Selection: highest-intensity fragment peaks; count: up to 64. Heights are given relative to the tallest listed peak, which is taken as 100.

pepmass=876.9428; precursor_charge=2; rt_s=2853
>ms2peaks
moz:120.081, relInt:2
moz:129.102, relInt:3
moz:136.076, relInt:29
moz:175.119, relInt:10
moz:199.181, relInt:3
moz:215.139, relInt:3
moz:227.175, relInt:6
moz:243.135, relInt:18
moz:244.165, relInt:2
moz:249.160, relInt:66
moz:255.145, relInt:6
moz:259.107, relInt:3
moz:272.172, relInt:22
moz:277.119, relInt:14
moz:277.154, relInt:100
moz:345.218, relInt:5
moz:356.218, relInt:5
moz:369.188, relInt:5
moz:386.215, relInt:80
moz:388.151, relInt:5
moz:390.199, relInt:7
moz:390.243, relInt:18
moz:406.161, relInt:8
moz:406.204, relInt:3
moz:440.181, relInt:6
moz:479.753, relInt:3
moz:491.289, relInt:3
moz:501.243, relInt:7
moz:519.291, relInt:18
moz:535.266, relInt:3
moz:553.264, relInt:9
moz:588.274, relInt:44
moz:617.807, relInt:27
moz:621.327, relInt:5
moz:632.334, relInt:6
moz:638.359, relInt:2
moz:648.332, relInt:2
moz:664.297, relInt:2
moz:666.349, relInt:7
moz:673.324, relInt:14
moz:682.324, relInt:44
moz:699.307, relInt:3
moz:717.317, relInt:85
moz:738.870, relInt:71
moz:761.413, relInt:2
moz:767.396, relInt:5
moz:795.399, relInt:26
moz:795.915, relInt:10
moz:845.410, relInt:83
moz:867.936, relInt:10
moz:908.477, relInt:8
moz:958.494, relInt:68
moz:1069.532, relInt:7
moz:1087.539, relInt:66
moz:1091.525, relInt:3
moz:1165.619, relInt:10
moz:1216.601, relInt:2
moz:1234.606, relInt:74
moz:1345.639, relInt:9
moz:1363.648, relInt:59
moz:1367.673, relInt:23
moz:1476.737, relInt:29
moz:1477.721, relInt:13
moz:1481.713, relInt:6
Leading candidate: YLIEFELKESDNPR
Estimated confidence: 99%
Mods: none; Theoretical neutral mass: 1751.8730 Da; Precursor error: -1.1 ppm; Matched intensity: 93%; Backbone bonds with an ion: 12 of 13; Order not fixed by the main ion series: Y1-L2
Explained peaks: y1 at 175.119, y2 at 272.172, y3 at 386.215, y4 at 501.243, y5 at 588.274, y6 at 717.317, y7 at 845.410, y8 at 958.494, y8^2 at 479.753, y9 at 1087.539, y10 at 1234.606, y10^2 at 617.807, y11 at 1363.648, y11^2 at 682.324, y12 at 1476.737, y12^2 at 738.870, b2 at 277.154, b3 at 390.243, b5 at 666.349, b6 at 795.399, b7 at 908.477, b9 at 1165.619, b11 at 1367.673, b12 at 1481.713, y2-NH3 at 255.145, y3-NH3 at 369.188, y6-H2O at 699.307, y9-H2O at 1069.532, y9-H2O^2 at 535.266, y10-H2O at 1216.601, y11-H2O at 1345.639, y11-H2O^2 at 673.324, a2 at 249.160, a5 at 638.359, a6 at 767.396, p-H2O^2 at 867.936, internal LI-CO at 199.181, internal IE-CO at 215.139, internal LI at 227.175, internal IE at 243.135, internal EF-H2O at 259.107, internal EF at 277.119, internal LIE at 356.218, internal EFE-H2O at 388.151, internal IEF at 390.199, internal EFE at 406.161, Imm-F at 120.081, Imm-Y at 136.076

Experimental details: Sample species: Homo sapiens. Enzymatic digestion was performed using trypsin. How were the ions fragmented? By HCD.